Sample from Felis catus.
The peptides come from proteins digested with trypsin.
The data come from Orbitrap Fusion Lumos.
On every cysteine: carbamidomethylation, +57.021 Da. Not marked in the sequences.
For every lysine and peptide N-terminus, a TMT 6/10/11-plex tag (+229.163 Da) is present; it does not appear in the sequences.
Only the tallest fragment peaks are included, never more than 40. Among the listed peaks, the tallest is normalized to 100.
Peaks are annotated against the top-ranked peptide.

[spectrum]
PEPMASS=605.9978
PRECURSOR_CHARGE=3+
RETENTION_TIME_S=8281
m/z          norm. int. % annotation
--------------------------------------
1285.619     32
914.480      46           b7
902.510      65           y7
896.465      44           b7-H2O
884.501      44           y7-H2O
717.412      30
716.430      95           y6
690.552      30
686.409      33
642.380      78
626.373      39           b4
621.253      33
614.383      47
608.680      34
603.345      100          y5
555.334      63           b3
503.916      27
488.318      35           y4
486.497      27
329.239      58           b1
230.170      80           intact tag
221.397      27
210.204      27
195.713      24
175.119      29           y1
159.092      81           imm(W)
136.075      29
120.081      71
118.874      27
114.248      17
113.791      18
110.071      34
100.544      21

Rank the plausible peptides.
VPEANSSWLDTVIR
P(correct): 99%